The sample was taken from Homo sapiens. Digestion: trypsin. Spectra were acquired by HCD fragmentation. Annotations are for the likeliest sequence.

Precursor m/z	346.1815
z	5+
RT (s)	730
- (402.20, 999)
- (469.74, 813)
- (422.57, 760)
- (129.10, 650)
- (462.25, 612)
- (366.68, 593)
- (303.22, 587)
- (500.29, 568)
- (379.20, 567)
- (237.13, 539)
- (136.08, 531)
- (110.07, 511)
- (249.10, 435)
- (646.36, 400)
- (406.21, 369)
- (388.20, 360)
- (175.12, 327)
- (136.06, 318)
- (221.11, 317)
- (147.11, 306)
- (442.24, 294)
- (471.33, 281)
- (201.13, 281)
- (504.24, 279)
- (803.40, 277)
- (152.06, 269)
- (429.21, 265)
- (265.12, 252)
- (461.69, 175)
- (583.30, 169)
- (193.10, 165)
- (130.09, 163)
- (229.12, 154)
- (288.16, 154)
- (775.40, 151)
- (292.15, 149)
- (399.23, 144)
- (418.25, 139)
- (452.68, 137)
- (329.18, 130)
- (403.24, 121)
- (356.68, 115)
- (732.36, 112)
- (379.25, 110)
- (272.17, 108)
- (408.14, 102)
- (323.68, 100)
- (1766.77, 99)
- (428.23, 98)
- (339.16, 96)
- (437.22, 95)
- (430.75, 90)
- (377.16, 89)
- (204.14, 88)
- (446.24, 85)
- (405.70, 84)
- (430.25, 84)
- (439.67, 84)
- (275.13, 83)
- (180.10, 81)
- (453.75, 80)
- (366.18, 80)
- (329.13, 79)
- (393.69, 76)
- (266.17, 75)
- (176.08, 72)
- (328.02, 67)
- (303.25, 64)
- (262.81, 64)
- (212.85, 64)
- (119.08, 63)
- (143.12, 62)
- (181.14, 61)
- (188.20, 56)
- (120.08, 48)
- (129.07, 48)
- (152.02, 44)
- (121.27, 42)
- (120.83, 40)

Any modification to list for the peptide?
None.

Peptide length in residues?
Residues: 15.

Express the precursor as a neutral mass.
1725.871 Da, where the mass equals 5 times (m/z − 1.00728).

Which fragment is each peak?
  147.11 y1
  204.14 y2
  446.24 y4
  583.30 y5
  292.15 y5^2
  356.68 y6^2
  406.21 y7^2
  504.24 b4
  732.36 b6
  366.68 b6^2
  402.20 b7^2
  129.10 y1-18
  130.09 y1-17
  428.23 y4-18
  429.21 y4-17
  453.75 y8-18^2
  366.18 int HVE
  437.22 int HVEA
  110.07 immonium H

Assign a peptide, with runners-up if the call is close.
TQHHVEALVEHQNGK
Assignment confidence: high

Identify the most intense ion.
Identity of m/z 402.20: b7^2 - the first 7 residues (TQHHVEA), charge 2+.

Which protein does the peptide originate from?
Large ribosomal subunit protein uL18m (MRPL18, Q9H0U6), residues 86 to 100.

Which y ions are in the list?
y1, y2, y4, y5, y6 and y7.

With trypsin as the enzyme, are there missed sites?
None present.